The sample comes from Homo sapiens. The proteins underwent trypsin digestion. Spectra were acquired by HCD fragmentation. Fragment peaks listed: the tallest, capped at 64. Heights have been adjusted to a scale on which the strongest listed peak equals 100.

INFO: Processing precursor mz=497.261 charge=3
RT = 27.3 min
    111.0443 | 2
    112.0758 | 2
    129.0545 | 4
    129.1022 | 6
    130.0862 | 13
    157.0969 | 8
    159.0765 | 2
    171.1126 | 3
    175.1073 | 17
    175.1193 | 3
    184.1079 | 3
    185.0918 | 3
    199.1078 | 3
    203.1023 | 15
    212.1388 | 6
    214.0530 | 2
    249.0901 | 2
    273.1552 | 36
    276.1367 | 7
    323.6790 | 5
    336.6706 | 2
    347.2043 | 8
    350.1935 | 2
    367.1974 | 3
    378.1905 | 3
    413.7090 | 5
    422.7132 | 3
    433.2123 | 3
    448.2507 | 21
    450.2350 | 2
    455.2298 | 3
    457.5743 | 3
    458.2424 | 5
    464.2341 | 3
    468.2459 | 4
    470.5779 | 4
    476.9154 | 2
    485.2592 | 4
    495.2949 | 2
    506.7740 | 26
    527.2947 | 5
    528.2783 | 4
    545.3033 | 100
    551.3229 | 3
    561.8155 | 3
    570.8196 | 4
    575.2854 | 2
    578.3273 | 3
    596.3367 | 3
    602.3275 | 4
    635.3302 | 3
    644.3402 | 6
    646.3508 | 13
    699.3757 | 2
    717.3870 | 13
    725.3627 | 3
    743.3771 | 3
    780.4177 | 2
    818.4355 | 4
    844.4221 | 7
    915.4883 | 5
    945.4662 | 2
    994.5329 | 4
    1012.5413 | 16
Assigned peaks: 545.3033 is y5, 273.1552 is y5 2+, 506.7740 is y10 2+, 448.2507 is y4, 175.1073 is a2, 1012.5413 is y10, 203.1023 is b2, 646.3508 is y6, 717.3870 is y7, 347.2043 is y3, 276.1367 is int M(+15.99)K, 844.4221 is b8, 644.3402 is y12 2+, 915.4883 is y9, 527.2947 is y5-H2O, 323.6790 is y6 2+, 413.7090 is b8-H2O 2+, 818.4355 is y8, 528.2783 is y5-NH3, 994.5329 is y10-H2O, 468.2459 is int PPTAT, 570.8196 is y11 2+, 464.2341 is b9-H2O 2+, 175.1193 is y1, 185.0918 is b2-H2O, 199.1078 is int PT, 378.1905 is b7-H2O 2+, 561.8155 is y11-H2O 2+, 635.3302 is y12-H2O 2+, 367.1974 is int PPTA, 171.1126 is int PT-CO, 422.7132 is b8 2+, 699.3757 is y7-H2O, 249.0901 is int TM(+15.99), 945.4662 is b9, 350.1935 is y7-H2O 2+, 336.6706 is b6 2+, 575.2854 is b5
Sequence: TTM(+15.99)KPPTATPTTAR
Probability: 0.99
Modified residues: oxidation on M3 | Theoretical neutral mass: 1488.7606 Da | Bond coverage: 11 of 13 | From protein: Mucin-20 (MUC20, Q8N307) | Order taken from the database: T12-A13